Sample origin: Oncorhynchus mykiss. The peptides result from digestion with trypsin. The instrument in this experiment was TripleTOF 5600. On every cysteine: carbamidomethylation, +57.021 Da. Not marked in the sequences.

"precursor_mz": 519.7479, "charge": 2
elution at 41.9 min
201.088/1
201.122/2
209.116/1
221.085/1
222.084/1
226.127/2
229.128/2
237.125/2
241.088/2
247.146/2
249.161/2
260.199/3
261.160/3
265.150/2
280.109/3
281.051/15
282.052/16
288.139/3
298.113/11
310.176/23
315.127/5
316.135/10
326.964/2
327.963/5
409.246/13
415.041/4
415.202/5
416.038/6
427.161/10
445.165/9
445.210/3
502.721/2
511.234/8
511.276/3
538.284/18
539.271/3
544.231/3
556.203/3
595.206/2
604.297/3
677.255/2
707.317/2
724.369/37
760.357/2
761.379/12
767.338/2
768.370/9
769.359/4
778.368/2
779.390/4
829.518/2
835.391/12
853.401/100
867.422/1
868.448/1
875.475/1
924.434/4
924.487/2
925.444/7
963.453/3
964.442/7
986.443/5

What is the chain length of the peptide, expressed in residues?
It contains 8 residues.

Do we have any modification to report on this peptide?
None to report.

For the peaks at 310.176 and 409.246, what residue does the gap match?
That is a gap of 99.070, so it matches valine (V) (residue mass 99.068).

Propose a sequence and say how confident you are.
{"GQEWEVYK": 0.99}

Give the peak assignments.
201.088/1 unassigned
201.122/2 unassigned
209.116/1 unassigned
221.085/1 unassigned
222.084/1 unassigned
226.127/2 unassigned
229.128/2 unassigned
237.125/2 unassigned
241.088/2 unassigned
247.146/2 unassigned
249.161/2 unassigned
260.199/3 unassigned
261.160/3 unassigned
265.150/2 unassigned
280.109/3 unassigned
281.051/15 unassigned
282.052/16 unassigned
288.139/3 unassigned
298.113/11 unassigned
310.176/23 y_2
315.127/5 b_3
316.135/10 unassigned
326.964/2 unassigned
327.963/5 unassigned
409.246/13 y_3
415.041/4 unassigned
415.202/5 unassigned
416.038/6 unassigned
427.161/10 unassigned
445.165/9 unassigned
445.210/3 unassigned
502.721/2 unassigned
511.234/8 p-NH3^2
511.276/3 unassigned
538.284/18 y_4
539.271/3 unassigned
544.231/3 unassigned
556.203/3 unassigned
595.206/2 unassigned
604.297/3 unassigned
677.255/2 unassigned
707.317/2 unassigned
724.369/37 y_5
760.357/2 unassigned
761.379/12 unassigned
767.338/2 unassigned
768.370/9 unassigned
769.359/4 unassigned
778.368/2 unassigned
779.390/4 unassigned
829.518/2 unassigned
835.391/12 y_6-H2O
853.401/100 y_6
867.422/1 unassigned
868.448/1 unassigned
875.475/1 unassigned
924.434/4 unassigned
924.487/2 unassigned
925.444/7 unassigned
963.453/3 y_7-H2O
964.442/7 y_7-NH3
986.443/5 unassigned